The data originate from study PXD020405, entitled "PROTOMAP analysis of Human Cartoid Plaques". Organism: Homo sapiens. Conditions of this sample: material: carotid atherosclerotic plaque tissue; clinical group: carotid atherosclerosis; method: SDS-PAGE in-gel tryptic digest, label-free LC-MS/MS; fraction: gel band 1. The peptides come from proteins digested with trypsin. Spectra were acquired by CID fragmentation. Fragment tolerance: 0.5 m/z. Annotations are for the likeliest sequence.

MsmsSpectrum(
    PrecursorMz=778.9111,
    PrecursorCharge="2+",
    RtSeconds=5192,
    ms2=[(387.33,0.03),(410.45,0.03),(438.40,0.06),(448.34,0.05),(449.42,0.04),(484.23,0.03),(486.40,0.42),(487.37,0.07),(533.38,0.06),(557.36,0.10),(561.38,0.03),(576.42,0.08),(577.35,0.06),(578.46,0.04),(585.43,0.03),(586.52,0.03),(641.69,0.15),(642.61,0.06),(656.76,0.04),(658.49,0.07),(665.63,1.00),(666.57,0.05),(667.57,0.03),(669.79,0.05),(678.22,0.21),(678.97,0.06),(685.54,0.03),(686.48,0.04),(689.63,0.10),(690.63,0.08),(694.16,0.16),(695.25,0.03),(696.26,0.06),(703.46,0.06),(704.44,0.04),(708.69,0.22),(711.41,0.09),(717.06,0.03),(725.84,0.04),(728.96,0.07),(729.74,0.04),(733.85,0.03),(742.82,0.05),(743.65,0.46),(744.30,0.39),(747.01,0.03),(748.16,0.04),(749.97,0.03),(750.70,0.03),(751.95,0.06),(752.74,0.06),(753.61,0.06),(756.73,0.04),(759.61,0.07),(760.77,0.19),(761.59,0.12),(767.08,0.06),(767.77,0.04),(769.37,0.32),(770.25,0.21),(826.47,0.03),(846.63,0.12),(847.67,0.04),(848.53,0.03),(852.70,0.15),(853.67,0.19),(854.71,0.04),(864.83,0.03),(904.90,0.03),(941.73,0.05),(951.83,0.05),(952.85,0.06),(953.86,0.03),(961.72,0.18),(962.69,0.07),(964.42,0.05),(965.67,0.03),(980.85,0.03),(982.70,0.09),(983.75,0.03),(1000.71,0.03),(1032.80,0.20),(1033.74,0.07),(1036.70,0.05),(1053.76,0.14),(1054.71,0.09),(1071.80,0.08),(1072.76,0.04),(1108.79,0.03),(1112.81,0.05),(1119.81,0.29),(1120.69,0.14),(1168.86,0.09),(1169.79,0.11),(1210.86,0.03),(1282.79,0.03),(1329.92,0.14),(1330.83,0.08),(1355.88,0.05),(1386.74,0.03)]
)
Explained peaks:
486.40	y4+
557.36	y5+ +A
658.49	y6+ +T
759.61	y7+ +T
846.63	y8+ +S
961.72	y9+ +D
1032.80	y10+ +A
1119.81	y11+ +S
1329.92	y13+ +PI
665.63	y13++
694.16	y14++ +G
438.40	b4+
711.41	b7+ +SAD
1000.71	b10+ +STT
1071.80	b11+ +A
1168.86	b12+ +P
982.70	b10-H2O+
1053.76	b11-H2O+
410.45	a4+
487.37	y4+ isotope
847.67	y8+ isotope
962.69	y9+ isotope
983.75	b10-H2O+ isotope
1033.74	y10+ isotope
1054.71	b11-H2O+ isotope
1072.76	b11+ isotope
1120.69	y11+ isotope
1330.83	y13+ isotope
Best hit: [Carbamidomethyl]-LGPISADSTTAPLEK, probability 85%
Molecular formula: C67H113N17O25 | Monoisotopic mass: 1555.8094 Da | Intensity explained: 43%